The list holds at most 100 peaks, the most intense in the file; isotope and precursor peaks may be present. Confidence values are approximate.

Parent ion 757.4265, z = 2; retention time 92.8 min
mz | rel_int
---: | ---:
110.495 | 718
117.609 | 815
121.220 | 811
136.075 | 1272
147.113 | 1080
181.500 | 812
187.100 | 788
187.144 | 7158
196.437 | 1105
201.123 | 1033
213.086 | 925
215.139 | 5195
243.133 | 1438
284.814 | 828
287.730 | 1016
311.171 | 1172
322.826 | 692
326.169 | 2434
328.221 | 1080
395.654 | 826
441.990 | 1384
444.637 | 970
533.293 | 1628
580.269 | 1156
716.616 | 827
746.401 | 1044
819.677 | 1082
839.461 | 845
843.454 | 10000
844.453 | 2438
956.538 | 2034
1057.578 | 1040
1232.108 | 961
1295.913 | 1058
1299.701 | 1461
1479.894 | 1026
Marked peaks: 147.113: y1 +K | 533.293: y5 | 746.401: y7 +NV | 843.454: y8 +P | 956.538: y9 +L | 1057.578: y10 +T | 1299.701: y12 +LE | 215.139: b2 +TI | 328.221: b3 +L | 187.144: a2 | 201.123: internal-TV | 243.133: internal-LE | 311.171: internal-PNV | 844.453: y8 iso1
Candidates, best first:
  TILETLPNVGETVK, probability 0.99
Backbone bonds with an ion: 8 of 13
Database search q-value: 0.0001
Residues the ladder does not order: T1-I2, N8-V9, G10-V13

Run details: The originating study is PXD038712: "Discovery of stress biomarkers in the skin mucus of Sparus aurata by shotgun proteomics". Species of origin: Sparus aurata. Sample conditions: material: skin mucus; treatment: hypoxia. The proteins were cleaved with trypsin. Tandem mass spectra were obtained on Q Exactive.